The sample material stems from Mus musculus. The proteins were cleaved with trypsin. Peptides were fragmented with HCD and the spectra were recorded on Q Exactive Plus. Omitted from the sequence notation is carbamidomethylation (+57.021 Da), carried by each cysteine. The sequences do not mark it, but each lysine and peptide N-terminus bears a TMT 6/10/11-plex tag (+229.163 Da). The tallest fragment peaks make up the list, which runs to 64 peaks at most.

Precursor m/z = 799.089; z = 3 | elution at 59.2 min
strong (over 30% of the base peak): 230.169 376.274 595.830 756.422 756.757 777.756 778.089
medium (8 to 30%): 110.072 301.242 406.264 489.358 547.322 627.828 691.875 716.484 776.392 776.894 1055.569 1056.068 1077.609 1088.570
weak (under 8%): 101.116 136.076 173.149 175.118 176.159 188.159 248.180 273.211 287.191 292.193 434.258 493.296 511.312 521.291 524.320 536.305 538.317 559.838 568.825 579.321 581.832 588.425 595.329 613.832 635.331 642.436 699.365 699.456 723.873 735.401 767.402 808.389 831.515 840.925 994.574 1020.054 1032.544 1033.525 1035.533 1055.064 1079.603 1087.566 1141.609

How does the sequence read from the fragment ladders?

The precursor ion (m/z 799.089, charge 3+) has a neutral mass of 2394.245 Da.

y series from the C-terminal end, starting value H2O + H+ (19.018):
y1 376.274: +357.256 = K(+229.16)
y2 489.358: +113.084 = L/I
y3 588.425: +99.067 = V
y4 716.484: +128.059 = Q
y5 831.515: +115.031 = D
y6 994.574: +163.059 = Y
y7 1141.609: +147.035 = M(+15.99)
From the final y ion to the whole peptide (MH+): 1253.64 = an unresolved gap

b series (read from the N-terminus; start 1.007, a proton):
b1 287.191: +286.184 = G with the terminal +229.16
b2 434.258: +147.067 = F
b3 521.291: +87.033 = S
b(n) 635.331: +114.040 = perhaps N, or G + G

Joining the ladders at b 635.331 and y 1141.609: 619.32 = an unresolved gap

Sequence with mass gaps: GFS[114.040][619.32]M[+15.9949]YDQVLK. L stands for leucine or isoleucine, which have the same mass.

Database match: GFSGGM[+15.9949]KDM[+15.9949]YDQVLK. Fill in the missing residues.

Gap 114.040 -> GG (114.043)
Gap 619.32 -> M[+15.9949]K[+229.1629]D (619.320)
The whole peptide comes to 2394.253 Da, against 2394.245 measured.

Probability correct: 0.99
Assignments:
376.274 y1
489.358 y2
588.425 y3
716.484 y4
831.515 y5
994.574 y6
1141.609 y7
287.191 b1
434.258 b2
521.291 b3
635.331 b5
627.828 b8^2
699.456 y4-NH3
1077.609 y7-CH4SO
406.264 a2
493.296 a3
777.756 p-CH4SO^3
136.076 immonium Y
230.169 tag ion
778.089 p-CH4SO^3 M+1